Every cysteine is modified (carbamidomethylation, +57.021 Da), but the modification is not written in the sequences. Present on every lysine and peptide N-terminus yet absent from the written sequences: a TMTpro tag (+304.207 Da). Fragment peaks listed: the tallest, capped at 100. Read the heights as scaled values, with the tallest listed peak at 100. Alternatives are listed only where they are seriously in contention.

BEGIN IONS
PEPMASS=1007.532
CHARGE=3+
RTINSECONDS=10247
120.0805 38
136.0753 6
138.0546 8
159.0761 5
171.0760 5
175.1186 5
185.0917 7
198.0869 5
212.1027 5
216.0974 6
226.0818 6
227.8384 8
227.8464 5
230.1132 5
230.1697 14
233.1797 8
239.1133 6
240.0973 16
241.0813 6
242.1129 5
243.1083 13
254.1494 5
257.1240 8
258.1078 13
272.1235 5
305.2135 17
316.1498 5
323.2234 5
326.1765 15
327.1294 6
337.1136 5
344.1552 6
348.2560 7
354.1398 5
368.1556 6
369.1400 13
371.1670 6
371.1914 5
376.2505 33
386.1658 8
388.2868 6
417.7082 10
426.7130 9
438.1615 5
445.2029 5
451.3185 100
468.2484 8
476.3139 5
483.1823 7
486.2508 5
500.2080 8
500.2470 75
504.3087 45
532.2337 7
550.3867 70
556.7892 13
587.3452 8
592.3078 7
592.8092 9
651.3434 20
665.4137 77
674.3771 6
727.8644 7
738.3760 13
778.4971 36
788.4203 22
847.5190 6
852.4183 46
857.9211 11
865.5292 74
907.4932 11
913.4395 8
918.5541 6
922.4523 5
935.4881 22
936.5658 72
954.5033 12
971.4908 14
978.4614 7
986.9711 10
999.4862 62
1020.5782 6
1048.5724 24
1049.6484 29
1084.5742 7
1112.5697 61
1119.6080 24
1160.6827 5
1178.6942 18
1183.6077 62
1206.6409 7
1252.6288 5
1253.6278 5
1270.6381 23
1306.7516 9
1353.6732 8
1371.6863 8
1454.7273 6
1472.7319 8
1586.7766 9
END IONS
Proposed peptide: AQM(+15.99)SNFLASTTNQQEIASLDVK (confident)
Matched intensity: 76%; Bond coverage: 21 of 21; Taxon: Homo sapiens; Neutral mass: 3019.574 Da; Stretches of unproven order: none
Explained peaks:
y1: 451.3185
y2: 550.3867
y3: 665.4137
y4: 778.4971
y5: 865.5292
y6: 936.5658
y7: 1049.6484
y8: 1178.6942
y9: 1306.7516
b1: 376.2505
b2: 504.3087
b3: 651.3434
b4: 738.3760
b5: 852.4183
b6: 999.4862
b7: 1112.5697
b8: 1183.6077
b9: 1270.6381
b10: 1371.6863
b11: 1472.7319
b12: 1586.7766
y5-H2O: 847.5190
y6-H2O: 918.5541
y8-H2O: 1160.6827
b3-CH4SO: 587.3452
b4-CH4SO: 674.3771
b5-CH4SO: 788.4203
b6-CH4SO: 935.4881
b7-CH4SO: 1048.5724
b8-CH4SO: 1119.6080
b9-CH4SO: 1206.6409
b9-H2O: 1252.6288
b10-H2O: 1353.6732
b11-H2O: 1454.7273
a1: 348.2560
a2: 476.3139
a6: 971.4908
a7: 1084.5742
AS internal: 159.0761
TN-H2O internal: 198.0869
TN internal: 216.0974
QE-CO internal: 230.1132
QE-H2O internal: 240.0973
NQ internal: 243.1083
QQ internal: 257.1240
QE internal: 258.1078
SLD internal: 316.1498
TNQ internal: 344.1552
QQE-H2O internal: 368.1556
NQQ internal: 371.1670
QEI internal: 371.1914
QQE internal: 386.1658
TTNQ internal: 445.2029
NQQE internal: 500.2080
immonium F: 120.0805
intact tag: 305.2135
b9-H2O M+1: 1253.6278

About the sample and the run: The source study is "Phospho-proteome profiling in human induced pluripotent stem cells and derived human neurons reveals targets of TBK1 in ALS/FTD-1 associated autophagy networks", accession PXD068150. The sample was obtained from Homo sapiens. Experimental condition: method: TMTpro 18-plex, Orbitrap HCD MS2. Proteins were proteolysed with trypsin. The fragments were produced by HCD.